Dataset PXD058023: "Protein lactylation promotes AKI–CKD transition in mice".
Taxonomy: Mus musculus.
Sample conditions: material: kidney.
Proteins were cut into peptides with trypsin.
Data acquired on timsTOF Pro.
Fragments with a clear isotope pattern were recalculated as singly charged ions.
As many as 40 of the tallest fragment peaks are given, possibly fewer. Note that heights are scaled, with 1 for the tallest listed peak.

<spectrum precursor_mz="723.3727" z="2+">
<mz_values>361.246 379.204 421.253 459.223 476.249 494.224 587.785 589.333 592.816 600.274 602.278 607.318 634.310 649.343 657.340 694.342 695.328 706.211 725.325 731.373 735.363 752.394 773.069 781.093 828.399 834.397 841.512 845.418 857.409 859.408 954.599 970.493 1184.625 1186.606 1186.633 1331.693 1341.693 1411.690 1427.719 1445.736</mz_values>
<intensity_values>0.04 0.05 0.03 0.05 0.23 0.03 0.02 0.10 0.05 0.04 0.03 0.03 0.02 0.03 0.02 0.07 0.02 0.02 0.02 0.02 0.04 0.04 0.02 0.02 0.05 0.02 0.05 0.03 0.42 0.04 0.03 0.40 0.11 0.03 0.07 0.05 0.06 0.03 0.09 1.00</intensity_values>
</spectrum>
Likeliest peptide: NFK[hydroxyisobutyryl]IYSLDMTK (0.90)
Modifications: hydroxyisobutyrylation on K3; Elemental formula: C66H104N14O20S; Matched intensity: 76%; Bonds covered: 8 of 10; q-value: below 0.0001; Organism: Mus musculus
Fragment assignments: 1445.736: prec, 857.409: y7, 970.493: y8, 476.249: b3, 1184.625: y9, 589.333: b4, 694.342: y6, 459.223: b3-17, 379.204: y3, 1331.693: y10, 592.816: y9^2, 752.394: b5, 735.363: b5-17, 494.224: y4, 607.318: y5, 657.340: y10-18^2